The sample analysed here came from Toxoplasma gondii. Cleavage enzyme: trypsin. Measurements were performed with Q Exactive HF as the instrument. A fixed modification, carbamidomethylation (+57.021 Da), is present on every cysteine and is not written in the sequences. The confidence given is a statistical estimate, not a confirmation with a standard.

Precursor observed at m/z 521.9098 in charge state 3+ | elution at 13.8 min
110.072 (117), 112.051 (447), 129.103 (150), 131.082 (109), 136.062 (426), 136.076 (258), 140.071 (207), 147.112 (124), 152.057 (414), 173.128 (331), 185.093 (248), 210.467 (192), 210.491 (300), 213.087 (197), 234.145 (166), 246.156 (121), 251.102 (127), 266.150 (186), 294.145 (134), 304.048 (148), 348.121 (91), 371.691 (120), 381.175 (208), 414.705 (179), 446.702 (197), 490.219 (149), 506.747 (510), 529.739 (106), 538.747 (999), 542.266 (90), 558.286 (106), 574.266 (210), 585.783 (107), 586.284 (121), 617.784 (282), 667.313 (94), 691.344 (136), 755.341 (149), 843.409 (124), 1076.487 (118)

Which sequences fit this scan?
ETVSAPSHM[+15.9949]TCLSK (99%)

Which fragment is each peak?
110.07 = immonium H; 129.10 = y1-H2O; 147.11 = y1; 213.09 = b2-H2O; 234.15 = y2; 414.71 = y7-CH4SO++; 446.70 = y7++; 490.22 = y8++; 506.75 = y9-CH4SO++; 529.74 = y9-H2O++; 538.75 = y9++; 542.27 = y10-CH4SO++; 574.27 = y10++; 585.78 = y11-CH4SO++; 586.28 = y11-CH4SO++ 13C; 617.78 = y11++; 667.31 = y12++; 691.34 = y6-CH4SO; 755.34 = y6; 1076.49 = y9

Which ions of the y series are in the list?
y1, y2, y6, y7, y8, y9, y10, y11 and y12.